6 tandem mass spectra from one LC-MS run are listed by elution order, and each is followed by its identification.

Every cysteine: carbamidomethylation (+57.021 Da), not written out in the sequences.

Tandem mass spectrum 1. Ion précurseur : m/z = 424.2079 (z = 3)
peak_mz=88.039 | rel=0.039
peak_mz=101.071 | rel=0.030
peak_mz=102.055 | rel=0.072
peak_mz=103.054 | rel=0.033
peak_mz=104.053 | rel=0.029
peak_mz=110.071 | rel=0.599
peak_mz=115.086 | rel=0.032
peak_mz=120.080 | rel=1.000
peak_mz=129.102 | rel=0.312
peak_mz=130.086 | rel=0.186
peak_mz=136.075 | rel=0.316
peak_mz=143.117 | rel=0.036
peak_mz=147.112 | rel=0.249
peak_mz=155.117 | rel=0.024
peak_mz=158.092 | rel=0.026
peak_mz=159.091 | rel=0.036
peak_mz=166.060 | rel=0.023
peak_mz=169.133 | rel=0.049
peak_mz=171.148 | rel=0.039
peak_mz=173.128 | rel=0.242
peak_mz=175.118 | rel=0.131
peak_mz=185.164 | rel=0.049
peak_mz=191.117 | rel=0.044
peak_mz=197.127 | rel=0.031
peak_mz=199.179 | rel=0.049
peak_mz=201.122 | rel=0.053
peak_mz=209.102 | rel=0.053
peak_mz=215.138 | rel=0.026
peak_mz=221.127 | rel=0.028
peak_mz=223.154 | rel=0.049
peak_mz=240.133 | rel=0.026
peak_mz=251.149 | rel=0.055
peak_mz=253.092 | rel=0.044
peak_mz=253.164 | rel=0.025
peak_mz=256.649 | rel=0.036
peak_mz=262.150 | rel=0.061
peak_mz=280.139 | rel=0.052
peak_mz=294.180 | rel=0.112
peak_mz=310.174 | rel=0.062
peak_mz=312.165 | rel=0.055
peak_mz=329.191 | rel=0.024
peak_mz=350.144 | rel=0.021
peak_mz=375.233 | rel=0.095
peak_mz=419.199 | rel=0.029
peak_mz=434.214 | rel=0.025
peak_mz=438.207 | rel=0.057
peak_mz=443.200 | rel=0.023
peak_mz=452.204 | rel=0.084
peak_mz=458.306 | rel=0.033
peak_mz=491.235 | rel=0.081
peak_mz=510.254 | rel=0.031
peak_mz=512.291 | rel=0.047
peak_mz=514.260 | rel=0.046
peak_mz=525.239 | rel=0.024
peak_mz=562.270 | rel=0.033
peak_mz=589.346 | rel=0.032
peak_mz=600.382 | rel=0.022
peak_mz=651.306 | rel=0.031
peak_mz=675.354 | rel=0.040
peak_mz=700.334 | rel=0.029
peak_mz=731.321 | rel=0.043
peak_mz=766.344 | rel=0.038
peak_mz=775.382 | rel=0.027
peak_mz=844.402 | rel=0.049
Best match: FAAHLEEYYK
Est. probability: 99%
Monoisotopic mass: 1269.6030 Da | Error: -0.9 ppm
Ion assignments:
* 102.055 = immonium E
* 110.071 = immonium H
* 120.080 = immonium F
* 129.102 = y1-H2O
* 130.086 = y1-NH3
* 136.075 = immonium Y
* 147.112 = y1
* 191.117 = a2
* 209.102 = internal AH
* 223.154 = internal HL-CO
* 251.149 = internal HL
* 262.150 = a3
* 280.139 = internal AAH
* 310.174 = y2
* 491.235 = y7++
* 562.270 = y9++
* 731.321 = y5
* 844.402 = y6

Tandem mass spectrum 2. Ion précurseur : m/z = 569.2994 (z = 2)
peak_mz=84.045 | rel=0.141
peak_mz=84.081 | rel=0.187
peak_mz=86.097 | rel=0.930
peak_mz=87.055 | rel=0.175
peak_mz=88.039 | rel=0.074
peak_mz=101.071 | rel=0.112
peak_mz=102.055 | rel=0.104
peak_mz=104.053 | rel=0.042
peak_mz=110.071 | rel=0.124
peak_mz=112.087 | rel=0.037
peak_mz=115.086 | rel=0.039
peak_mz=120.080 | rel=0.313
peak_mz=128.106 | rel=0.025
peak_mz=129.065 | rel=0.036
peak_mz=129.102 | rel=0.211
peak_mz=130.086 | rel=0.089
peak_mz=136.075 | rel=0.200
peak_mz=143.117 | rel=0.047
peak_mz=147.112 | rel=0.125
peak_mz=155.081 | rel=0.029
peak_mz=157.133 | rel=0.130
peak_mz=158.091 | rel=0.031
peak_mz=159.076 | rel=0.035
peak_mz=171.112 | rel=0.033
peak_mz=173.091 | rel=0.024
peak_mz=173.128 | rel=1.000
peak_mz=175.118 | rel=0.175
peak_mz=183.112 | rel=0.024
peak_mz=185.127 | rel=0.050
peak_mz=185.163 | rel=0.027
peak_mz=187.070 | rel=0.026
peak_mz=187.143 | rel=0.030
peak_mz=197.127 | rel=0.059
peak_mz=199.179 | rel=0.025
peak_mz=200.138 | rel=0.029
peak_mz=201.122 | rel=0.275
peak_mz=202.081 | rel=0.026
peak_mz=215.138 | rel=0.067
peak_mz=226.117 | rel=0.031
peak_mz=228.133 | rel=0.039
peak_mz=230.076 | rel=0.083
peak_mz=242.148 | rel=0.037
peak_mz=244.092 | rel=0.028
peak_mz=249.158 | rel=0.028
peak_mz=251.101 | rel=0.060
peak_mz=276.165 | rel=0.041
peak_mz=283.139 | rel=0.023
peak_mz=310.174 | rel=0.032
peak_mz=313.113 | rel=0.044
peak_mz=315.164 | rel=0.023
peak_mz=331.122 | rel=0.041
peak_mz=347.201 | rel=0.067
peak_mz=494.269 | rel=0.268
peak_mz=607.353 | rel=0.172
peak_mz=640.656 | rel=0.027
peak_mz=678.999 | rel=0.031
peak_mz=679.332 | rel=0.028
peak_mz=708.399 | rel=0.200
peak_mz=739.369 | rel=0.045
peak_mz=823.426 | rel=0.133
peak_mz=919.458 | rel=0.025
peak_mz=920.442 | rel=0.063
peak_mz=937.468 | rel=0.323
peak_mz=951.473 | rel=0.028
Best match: SLNDTIFATR
Est. probability: 99%
Monoisotopic mass: 1136.5826 Da | Error: +1.5 ppm
Ion assignments:
* 86.097 = immonium L/I
* 87.055 = immonium N
* 88.039 = immonium D
* 112.087 = immonium R-NH3
* 120.080 = immonium F
* 155.081 = internal AT-H2O
* 158.091 = y1-NH3
* 173.091 = internal AT
* 173.128 = a2
* 175.118 = y1
* 183.112 = b2-H2O
* 187.143 = internal TI-CO
* 197.127 = internal TI-H2O
* 200.138 = internal LN-CO
* 201.122 = b2
* 202.081 = internal ND-CO
* 215.138 = internal TI
* 228.133 = internal LN
* 230.076 = internal ND
* 276.165 = y2
* 313.113 = internal NDT-H2O
* 315.164 = b3
* 331.122 = internal NDT
* 347.201 = y3
* 494.269 = y4
* 607.353 = y5
* 708.399 = y6
* 823.426 = y7
* 919.458 = y8-H2O
* 920.442 = y8-NH3
* 937.468 = y8

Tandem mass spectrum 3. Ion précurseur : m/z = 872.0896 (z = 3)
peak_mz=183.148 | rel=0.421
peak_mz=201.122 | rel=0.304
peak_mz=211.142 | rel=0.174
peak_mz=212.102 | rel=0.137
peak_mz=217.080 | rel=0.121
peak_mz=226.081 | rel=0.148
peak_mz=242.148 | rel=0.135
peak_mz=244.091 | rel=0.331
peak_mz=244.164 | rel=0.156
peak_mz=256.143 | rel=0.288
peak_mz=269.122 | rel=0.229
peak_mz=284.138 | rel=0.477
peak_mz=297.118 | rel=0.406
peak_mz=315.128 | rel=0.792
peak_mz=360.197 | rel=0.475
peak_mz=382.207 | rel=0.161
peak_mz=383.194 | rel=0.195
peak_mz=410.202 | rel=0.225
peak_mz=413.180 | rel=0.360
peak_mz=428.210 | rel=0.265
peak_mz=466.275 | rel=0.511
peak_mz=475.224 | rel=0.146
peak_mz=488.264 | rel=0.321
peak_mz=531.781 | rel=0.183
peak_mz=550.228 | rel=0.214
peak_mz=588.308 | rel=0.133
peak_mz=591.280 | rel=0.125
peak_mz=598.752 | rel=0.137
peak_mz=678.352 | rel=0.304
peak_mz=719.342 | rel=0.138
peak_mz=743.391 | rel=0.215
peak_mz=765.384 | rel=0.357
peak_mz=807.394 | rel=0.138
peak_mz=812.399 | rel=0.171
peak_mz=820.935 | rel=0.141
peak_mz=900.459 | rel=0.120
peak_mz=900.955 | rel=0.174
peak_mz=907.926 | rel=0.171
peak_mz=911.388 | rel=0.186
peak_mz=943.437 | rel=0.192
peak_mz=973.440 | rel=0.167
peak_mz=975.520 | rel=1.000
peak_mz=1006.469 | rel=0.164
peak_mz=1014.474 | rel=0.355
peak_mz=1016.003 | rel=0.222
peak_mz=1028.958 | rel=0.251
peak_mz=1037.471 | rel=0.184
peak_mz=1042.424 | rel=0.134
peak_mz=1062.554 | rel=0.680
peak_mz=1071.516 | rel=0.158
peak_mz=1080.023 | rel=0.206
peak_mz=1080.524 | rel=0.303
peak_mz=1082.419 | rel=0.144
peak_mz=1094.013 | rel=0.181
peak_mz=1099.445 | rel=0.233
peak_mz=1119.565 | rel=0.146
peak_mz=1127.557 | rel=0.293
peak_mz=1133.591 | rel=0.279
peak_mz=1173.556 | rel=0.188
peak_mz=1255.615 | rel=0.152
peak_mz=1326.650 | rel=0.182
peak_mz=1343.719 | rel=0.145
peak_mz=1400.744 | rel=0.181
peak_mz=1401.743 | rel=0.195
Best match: TAPWETEGPNMGPLASPISPDYRK
Est. probability: 90%
Monoisotopic mass: 2613.2533 Da | Error: -2.4 ppm
Ion assignments:
* 242.148 = a3
* 269.122 = internal GPN
* 383.194 = y6++
* 413.180 = internal PWE
* 466.275 = y3
* 488.264 = y8++
* 531.781 = y9++
* 678.352 = y5
* 765.384 = y6
* 900.459 = y17++
* 900.955 = y17++ isotope
* 975.520 = y8
* 1062.554 = y9
* 1071.516 = y20-NH3++
* 1080.023 = y20++
* 1080.524 = y20++ isotope
* 1133.591 = y10
* 1343.719 = y12
* 1400.744 = y13
* 1401.743 = y13 isotope

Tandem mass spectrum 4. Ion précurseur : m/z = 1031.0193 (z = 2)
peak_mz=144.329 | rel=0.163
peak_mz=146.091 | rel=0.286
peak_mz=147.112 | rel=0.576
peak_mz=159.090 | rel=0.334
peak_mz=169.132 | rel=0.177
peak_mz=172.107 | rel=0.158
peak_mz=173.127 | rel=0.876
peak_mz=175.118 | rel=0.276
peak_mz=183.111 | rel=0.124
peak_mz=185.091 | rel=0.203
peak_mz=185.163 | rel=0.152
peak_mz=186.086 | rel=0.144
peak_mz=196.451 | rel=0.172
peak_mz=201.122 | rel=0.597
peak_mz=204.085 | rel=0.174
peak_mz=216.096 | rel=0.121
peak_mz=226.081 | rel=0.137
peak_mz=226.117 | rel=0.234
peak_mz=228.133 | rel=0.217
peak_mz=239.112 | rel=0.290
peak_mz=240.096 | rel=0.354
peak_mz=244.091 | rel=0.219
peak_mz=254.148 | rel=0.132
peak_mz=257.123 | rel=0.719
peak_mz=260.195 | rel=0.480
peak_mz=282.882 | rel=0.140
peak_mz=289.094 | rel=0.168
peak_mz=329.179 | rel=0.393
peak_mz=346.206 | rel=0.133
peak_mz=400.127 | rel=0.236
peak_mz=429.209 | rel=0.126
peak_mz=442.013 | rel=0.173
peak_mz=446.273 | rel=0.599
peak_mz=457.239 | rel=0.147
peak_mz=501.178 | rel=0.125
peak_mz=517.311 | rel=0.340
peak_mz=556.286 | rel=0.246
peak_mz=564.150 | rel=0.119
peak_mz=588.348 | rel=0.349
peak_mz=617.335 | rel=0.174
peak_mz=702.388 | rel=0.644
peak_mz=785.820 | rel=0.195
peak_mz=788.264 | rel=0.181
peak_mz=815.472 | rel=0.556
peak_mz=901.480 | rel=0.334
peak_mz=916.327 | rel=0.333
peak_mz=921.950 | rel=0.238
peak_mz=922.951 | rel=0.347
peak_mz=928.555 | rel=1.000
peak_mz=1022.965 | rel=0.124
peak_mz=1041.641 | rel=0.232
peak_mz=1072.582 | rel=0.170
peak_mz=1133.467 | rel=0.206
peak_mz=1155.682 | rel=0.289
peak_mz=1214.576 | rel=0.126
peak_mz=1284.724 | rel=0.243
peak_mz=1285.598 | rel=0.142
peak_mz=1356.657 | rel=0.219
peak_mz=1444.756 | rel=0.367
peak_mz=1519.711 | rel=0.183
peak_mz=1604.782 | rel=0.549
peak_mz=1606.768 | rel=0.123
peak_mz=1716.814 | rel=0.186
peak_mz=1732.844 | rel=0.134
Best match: TVQQCCENILLNAAWLK
Est. probability: 99%
Monoisotopic mass: 2060.0183 Da | Error: +2.8 ppm
Ion assignments:
* 147.112 = y1
* 159.090 = immonium W
* 173.127 = a2
* 183.111 = b2-H2O
* 186.086 = internal NA
* 201.122 = b2
* 216.096 = internal EN-CO
* 226.081 = internal EN-H2O
* 228.133 = internal VQ
* 244.091 = internal EN
* 257.123 = internal QQ
* 260.195 = y2
* 289.094 = internal QC
* 329.179 = b3
* 446.273 = y3
* 457.239 = b4
* 517.311 = y4
* 564.150 = internal CCEN
* 588.348 = y5
* 702.388 = y6
* 815.472 = y7
* 921.950 = y15-H2O++
* 928.555 = y8
* 1041.641 = y9
* 1133.467 = b9
* 1155.682 = y10
* 1284.724 = y11
* 1444.756 = y12
* 1604.782 = y13
* 1732.844 = y14

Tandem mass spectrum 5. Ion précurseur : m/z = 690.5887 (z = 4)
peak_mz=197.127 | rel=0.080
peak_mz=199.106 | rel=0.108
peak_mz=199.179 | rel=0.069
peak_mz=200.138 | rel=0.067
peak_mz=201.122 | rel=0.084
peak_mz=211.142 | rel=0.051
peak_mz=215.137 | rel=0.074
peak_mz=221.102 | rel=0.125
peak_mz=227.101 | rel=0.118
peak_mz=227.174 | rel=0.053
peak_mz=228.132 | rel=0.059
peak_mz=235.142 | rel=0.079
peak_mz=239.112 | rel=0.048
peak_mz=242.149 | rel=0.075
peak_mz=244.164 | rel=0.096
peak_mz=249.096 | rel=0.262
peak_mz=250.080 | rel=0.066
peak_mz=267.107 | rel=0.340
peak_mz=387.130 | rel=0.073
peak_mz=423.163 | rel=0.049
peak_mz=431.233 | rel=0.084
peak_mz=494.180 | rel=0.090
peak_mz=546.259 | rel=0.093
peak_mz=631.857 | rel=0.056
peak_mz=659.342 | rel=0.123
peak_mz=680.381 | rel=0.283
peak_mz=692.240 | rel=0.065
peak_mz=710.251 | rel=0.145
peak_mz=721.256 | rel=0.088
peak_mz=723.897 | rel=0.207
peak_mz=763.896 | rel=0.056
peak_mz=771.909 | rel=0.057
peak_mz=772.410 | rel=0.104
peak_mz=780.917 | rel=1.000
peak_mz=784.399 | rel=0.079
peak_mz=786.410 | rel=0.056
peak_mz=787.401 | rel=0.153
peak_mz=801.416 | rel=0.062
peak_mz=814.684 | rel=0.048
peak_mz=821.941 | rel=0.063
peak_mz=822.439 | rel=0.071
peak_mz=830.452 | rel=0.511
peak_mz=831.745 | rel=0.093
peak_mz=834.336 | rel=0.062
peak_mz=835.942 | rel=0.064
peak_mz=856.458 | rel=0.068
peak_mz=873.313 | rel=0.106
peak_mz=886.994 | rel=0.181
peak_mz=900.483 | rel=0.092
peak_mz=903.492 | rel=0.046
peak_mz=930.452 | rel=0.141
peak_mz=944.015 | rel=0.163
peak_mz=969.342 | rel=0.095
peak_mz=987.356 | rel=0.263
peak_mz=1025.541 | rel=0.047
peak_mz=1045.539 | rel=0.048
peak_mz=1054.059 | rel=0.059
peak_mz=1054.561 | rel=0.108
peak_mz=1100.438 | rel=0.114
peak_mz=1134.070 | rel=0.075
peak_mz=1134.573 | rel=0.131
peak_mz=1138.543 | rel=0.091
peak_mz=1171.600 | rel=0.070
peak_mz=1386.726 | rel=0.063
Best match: EHPECGYNLVNSPHLRPAWVLDR
Est. probability: 90%
Monoisotopic mass: 2758.3398 Da | Error: -5.1 ppm
Ion assignments:
* 199.106 = internal PE-CO
* 200.138 = internal NL-CO
* 227.101 = internal PE
* 228.132 = internal NL
* 239.112 = a2
* 249.096 = b2-H2O
* 267.107 = b2
* 387.130 = internal PEC
* 494.180 = b8++
* 631.857 = y10++
* 680.381 = y11++
* 692.240 = b6-H2O
* 710.251 = b6
* 721.256 = internal PECGYN
* 723.897 = y12++
* 771.909 = y13-H2O++
* 772.410 = y13-NH3++
* 780.917 = y13++
* 821.941 = y14-NH3++
* 822.439 = y14-NH3++ isotope
* 830.452 = y14++
* 831.745 = y21+++
* 856.458 = y7
* 873.313 = b7
* 886.994 = y15++
* 944.015 = y16++
* 969.342 = b8-H2O
* 987.356 = b8
* 1025.541 = y17++
* 1045.539 = y18-NH3++
* 1054.059 = y18++
* 1054.561 = y18++ isotope
* 1100.438 = b9
* 1134.070 = y19++
* 1134.573 = y19++ isotope

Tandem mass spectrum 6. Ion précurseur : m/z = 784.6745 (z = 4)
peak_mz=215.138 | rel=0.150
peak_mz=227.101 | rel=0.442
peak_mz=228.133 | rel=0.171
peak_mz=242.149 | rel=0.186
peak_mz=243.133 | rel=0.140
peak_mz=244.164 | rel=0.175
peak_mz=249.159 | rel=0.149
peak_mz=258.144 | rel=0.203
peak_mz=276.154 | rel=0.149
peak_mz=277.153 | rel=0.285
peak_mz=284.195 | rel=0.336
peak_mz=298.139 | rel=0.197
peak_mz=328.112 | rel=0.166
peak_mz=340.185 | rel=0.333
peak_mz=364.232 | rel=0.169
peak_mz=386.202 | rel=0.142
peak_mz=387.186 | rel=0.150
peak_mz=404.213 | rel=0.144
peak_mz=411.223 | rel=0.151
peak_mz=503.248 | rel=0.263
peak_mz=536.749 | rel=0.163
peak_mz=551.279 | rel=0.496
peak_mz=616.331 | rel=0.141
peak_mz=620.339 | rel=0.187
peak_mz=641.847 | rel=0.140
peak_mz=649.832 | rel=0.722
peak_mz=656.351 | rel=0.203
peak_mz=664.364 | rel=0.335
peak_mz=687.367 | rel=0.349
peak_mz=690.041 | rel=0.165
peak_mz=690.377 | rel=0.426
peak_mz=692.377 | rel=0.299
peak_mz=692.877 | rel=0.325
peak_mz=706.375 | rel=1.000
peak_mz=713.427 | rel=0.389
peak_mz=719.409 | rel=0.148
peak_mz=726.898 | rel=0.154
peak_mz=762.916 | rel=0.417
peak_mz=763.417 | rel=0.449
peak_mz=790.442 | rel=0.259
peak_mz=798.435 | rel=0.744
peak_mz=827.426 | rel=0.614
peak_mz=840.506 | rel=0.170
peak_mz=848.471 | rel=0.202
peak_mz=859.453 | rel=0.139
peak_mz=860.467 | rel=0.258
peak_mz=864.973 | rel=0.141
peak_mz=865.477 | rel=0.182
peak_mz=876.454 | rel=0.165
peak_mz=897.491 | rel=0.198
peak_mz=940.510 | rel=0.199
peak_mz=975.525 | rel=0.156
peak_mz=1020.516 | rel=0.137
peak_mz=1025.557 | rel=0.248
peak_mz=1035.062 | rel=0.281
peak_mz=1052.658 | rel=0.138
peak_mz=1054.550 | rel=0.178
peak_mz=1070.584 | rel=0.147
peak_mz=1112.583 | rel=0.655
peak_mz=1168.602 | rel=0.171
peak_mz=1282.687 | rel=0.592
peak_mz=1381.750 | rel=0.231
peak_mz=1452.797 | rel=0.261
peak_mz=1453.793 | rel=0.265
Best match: ILHTAWHPLDNIIAVATTNNLYIFQEK
Est. probability: 99%
Monoisotopic mass: 3134.6553 Da | Error: +4.3 ppm
Ion assignments:
* 242.149 = internal AVA
* 258.144 = y2-H2O
* 276.154 = y2
* 284.195 = internal IAV
* 364.232 = b3
* 386.202 = y3-H2O
* 387.186 = y3-NH3
* 404.213 = y3
* 551.279 = y4
* 649.832 = b11++
* 664.364 = y5
* 706.375 = b12++
* 762.916 = b13++
* 763.417 = b13++ isotope
* 798.435 = b14++
* 827.426 = y6
* 859.453 = b7
* 940.510 = y7
* 975.525 = b18-H2O++
* 1054.550 = y8
* 1168.602 = y9

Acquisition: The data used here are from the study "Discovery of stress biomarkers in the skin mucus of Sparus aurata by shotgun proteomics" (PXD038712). Sample species: Sparus aurata. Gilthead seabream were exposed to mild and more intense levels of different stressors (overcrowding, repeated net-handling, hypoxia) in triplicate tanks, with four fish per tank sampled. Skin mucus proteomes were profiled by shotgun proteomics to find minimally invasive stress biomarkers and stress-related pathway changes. Sample conditions: material: skin mucus; treatment: hypoxia. Enzymatic digestion was performed using trypsin. Data were collected on Q Exactive.